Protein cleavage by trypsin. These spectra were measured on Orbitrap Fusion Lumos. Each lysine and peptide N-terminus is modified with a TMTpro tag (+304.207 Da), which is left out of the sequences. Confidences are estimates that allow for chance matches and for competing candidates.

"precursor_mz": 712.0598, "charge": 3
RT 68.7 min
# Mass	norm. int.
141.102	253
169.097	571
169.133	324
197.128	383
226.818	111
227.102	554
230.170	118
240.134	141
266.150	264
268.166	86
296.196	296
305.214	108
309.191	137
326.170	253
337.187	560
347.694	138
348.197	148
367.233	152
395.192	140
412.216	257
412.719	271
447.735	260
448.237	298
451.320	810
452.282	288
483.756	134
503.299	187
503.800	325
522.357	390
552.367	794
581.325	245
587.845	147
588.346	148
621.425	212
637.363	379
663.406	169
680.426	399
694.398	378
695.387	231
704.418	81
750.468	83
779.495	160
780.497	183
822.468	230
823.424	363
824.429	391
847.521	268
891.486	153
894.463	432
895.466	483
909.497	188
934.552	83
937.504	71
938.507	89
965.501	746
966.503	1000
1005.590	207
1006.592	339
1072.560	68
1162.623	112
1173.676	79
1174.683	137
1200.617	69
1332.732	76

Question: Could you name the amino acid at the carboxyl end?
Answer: K = lysine.

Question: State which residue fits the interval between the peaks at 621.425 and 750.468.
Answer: The two peaks differ by 129.043; this matches glutamate (E), residue mass 129.043.

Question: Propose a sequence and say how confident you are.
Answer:
1. EFLQSYQSPEVAK, probability 98%

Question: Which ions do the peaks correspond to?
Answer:
  305.21 intact tag
  451.32 y1
  522.36 y2
  581.33 b2
  621.43 y3
  750.47 y4
  822.47 b4
  847.52 y5
  891.49 b5-H2O
  909.50 b5
  934.55 y6
  1072.56 b6
  1200.62 b7
Another precursor seems to contribute: FGQGEAAPVVAPAPAPAPEVQTK (4+), giving y2 552.37, b3 637.36, y3 680.43, y4 779.50, b5 823.42, b6 894.46, b7 965.50, y6 1005.59, y8 1173.68